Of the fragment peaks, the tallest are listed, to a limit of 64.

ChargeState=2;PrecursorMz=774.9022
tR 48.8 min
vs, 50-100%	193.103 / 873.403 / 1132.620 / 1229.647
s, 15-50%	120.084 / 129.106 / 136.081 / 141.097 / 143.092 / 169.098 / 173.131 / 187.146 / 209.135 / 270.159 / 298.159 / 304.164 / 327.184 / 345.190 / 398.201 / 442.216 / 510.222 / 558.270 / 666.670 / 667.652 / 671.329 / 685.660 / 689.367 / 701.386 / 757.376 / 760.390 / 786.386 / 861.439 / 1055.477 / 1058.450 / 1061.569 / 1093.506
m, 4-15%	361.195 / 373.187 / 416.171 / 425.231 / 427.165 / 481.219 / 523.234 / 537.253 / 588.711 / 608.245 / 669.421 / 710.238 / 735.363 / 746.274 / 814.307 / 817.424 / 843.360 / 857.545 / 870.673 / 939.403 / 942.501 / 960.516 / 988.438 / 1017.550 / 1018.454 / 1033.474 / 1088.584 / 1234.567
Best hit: GYVPATVTATGGEIGR, probability 90%
Modified residues: none
Molecular formula: C67H109N19O23
Precursor error: -2.9 ppm
Intensity explained: 17%
Protein match: DNA-directed RNA polymerase subunit alpha (rpoA, Q8NSV2)
Position in protein: 145-160
Protein's organism: Corynebacterium glutamicum
Peak labels: 689.367 (y7); 760.390 (y8); 861.439 (y9); 960.516 (y10); 1061.569 (y11); 1229.647 (y13); 942.501 (y10-H2O)

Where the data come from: The sample originates from Corynebacterium glutamicum ATCC 13032. Sample conditions: strain: ATCC 13032; genotype: wild type; material: cells; medium: glucose minimal medium; time: late exponential phase; treatment: regular iron; dose: 36 µM iron. Enzyme: trypsin. Recorded on TripleTOF 6600.